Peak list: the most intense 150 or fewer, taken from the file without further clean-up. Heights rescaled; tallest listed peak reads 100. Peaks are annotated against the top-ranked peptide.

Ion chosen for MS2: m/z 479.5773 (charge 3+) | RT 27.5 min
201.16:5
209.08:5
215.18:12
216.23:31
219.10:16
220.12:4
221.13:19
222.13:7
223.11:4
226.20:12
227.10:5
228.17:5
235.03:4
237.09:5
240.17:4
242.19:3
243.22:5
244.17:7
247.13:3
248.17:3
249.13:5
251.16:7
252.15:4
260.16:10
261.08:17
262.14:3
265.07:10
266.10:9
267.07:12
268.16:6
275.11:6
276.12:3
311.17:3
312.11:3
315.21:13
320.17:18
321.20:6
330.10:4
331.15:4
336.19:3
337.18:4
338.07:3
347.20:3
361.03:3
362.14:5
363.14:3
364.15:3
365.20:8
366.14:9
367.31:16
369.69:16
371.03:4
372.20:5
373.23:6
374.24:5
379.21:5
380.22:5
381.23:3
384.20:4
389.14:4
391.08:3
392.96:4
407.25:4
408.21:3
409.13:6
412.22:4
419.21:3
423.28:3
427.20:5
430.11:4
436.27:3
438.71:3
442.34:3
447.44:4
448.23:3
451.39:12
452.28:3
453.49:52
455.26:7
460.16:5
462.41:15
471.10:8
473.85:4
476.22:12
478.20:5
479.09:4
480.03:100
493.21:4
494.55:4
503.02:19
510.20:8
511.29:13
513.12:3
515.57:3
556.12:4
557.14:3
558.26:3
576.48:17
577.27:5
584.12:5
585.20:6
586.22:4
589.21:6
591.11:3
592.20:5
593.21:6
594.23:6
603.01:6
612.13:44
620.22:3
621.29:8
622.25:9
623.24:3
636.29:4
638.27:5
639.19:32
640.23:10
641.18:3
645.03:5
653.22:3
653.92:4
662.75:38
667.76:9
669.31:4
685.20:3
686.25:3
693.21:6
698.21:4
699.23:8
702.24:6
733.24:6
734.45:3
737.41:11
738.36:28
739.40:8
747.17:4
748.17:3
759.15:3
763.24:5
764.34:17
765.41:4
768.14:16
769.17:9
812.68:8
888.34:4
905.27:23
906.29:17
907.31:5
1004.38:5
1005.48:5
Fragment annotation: 261.08 [y2 +NK] | 389.14 [y3 +Q] | 476.22 [y4 +S] | 639.19 [y5 +Y] | 320.17 [y5++] | 768.14 [y6 +E] | 905.27 [y7 +H] | 453.49 [y7++] | 1004.38 [y8 +V] | 503.02 [y8++] | 576.48 [y9++ +F] | 612.13 [y10++ +A] | 662.75 [y11++ +T] | 215.18 [b2 +LT] | 669.31 [b6] | 640.23 [y5 iso1] | 769.17 [y6 iso1] | 906.29 [y7 iso1]
Peptide candidates: {"LTAFVHEYSQNK": "99%"}
Formula: C65H97N17O20
Error: +0.3 ppm
Share of listed intensity explained: 28%
Bond coverage: 10 of 11
Protein match: Uroporphyrinogen decarboxylase (hemE, P32395)
Species: Bacillus subtilis
Observed mass: 1435.710 Da
Order not shown by the fragments: N11-K12

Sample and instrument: This sample is of Bacillus subtilis subsp. subtilis NCIB 3610 = ATCC 6051 = DSM 10 origin. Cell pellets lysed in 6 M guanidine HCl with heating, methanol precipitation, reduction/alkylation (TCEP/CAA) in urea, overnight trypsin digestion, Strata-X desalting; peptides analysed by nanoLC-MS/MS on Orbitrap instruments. Sample details: strain: NCIB 3610; material: pellicle biofilm cells; time: 32 h. Protease: trypsin. Ion dissociation was performed by HCD. The fragment scans are low resolution (about ±0.5 m/z).